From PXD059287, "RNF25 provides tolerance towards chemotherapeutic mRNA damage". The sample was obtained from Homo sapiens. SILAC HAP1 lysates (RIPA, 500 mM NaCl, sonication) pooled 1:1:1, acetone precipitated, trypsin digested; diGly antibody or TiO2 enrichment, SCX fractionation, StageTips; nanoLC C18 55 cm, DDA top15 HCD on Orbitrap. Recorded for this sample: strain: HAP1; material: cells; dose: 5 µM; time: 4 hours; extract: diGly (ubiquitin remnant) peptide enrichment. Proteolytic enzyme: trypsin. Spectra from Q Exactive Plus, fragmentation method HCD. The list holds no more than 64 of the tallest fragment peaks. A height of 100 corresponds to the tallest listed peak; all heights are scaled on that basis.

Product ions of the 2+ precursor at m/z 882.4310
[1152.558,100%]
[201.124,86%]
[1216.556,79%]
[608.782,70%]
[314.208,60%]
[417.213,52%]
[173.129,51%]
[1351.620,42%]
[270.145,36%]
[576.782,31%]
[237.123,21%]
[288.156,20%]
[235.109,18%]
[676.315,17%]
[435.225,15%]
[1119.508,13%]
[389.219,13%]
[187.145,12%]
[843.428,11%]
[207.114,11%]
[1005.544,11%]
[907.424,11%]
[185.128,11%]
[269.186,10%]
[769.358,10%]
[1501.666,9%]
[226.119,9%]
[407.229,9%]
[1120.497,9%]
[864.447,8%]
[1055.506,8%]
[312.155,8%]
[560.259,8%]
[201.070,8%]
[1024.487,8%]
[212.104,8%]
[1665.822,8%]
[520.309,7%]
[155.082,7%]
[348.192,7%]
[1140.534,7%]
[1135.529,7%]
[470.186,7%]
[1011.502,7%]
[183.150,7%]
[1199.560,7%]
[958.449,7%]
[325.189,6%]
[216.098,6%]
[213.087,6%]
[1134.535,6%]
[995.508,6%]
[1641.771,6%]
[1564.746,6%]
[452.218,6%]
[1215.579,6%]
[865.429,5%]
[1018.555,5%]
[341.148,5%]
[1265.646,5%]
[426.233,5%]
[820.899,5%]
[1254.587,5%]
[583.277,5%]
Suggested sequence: SISFIPPDGEFELM(ox)R(+10)
Confidence: 99%
Next best: none
Elemental formula: C73[13C]6H120N14[15N]4O25S; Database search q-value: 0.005; Protein match: AP-2 complex subunit mu (AP2M1, Q96CW1); Protein's organism: Homo sapiens; Precursor neutral mass: 1762.847 Da
Interpreted peaks: a2 at 173.129 | y1 at 185.128 | b2 at 201.124 | int(SF-CO) at 207.114 | int(PD) at 213.087 | int(SF) at 235.109 | b3-H2O at 270.145 | b3 at 288.156 | int(ISF) at 348.192 | a4 at 407.229 | b4-H2O at 417.213 | b4 at 435.225 | y9++ at 560.259 | y10-CH4SO++ at 576.782 | y10++ at 608.782 | y7-CH4SO at 843.428 | y7 at 907.424 | y8-CH4SO at 958.449 | y9-CH4SO at 1055.506 | y9 at 1119.508 | y10-CH4SO at 1152.558 | y10 at 1216.556 | y11-CH4SO at 1265.646